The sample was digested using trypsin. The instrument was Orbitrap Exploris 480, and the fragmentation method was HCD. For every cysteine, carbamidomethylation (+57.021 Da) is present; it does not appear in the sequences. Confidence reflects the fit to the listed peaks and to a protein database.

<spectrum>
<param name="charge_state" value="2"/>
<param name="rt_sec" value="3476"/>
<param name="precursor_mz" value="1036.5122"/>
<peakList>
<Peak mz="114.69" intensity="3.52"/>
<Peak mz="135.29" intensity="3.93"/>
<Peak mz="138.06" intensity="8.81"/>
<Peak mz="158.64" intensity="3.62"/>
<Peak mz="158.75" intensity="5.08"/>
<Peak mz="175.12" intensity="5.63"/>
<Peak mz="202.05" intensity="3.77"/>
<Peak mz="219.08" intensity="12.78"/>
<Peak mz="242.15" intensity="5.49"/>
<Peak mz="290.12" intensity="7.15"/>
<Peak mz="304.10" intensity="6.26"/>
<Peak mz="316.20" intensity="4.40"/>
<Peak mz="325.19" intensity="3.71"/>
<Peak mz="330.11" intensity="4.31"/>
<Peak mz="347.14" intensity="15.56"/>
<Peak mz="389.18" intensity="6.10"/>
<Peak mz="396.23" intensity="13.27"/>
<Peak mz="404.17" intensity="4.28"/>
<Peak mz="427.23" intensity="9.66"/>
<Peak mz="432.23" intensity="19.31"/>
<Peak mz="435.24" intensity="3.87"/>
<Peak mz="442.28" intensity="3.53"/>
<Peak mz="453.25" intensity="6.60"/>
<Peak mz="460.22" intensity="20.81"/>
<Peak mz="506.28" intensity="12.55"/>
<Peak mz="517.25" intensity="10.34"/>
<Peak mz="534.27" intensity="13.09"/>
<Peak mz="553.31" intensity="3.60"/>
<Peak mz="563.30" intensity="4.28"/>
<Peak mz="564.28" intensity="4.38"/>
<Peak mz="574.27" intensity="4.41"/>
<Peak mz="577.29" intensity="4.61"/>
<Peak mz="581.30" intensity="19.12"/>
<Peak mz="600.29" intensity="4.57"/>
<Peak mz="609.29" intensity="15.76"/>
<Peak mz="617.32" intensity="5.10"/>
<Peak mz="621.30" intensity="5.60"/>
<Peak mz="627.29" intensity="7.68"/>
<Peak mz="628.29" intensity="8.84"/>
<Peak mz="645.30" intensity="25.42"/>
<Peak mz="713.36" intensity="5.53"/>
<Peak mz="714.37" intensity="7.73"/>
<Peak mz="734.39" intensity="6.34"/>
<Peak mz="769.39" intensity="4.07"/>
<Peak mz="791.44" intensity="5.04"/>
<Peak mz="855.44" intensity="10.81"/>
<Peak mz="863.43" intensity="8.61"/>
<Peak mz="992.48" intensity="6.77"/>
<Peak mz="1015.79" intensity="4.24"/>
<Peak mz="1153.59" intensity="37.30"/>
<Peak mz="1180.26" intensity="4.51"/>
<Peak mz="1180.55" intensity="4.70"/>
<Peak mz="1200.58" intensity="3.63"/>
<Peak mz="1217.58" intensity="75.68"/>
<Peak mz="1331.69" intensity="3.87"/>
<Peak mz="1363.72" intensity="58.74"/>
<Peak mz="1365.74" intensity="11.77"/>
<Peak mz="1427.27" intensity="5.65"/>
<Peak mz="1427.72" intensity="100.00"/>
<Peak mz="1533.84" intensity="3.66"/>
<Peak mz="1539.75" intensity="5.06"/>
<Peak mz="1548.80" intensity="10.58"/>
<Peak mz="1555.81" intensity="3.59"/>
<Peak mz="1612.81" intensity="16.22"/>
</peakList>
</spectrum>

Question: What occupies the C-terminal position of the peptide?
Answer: R (arginine).

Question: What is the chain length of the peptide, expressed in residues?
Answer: 19 residues in total.

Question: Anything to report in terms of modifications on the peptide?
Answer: Yes. Modification list: oxidation on M2 and oxidation on M17.

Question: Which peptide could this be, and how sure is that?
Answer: AM[Oxidation]AGLGQPLPQEELDAM[Oxidation]IR
Confidence: very strong, 99%

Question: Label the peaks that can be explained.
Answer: 175.12 = y1 | 219.08 = b2 | 242.15 = int AGL | 290.12 = b3 | 347.14 = b4 | 389.18 = int M[Oxidation]AGL | 396.23 = b5-CH4SO | 432.23 = a5 | 435.24 = y3 | 442.28 = y4-CH4SO | 453.25 = b6-CH4SO | 460.22 = b5 | 506.28 = y4 | 517.25 = b6 | 577.29 = y10-CH4SO++ | 581.30 = b7-CH4SO | 600.29 = y10-H2O++ | 609.29 = y10++ | 621.30 = y5 | 627.29 = b7-H2O | 628.29 = b7-NH3 | 645.30 = b7 | 714.37 = y12++ | 734.39 = y6 | 769.39 = y13-H2O++ | 791.44 = b9-CH4SO | 855.44 = b9 | 863.43 = y7 | 992.48 = y8 | 1153.59 = y10-CH4SO | 1200.58 = y10-NH3 | 1217.58 = y10 | 1363.72 = y12-CH4SO | 1427.72 = y12 | 1548.80 = y14-CH4SO | 1555.81 = y13 | 1612.81 = y14

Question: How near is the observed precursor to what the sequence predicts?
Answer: m/z (calc) = 1036.5112; error = +1.0 ppm.

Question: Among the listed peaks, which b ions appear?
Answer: b2, b3, b4, b5, b6, b7 and b9.

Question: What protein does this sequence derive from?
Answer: Calmodulin-like protein 5 (CALML5, Q9NZT1), residues 106 to 124.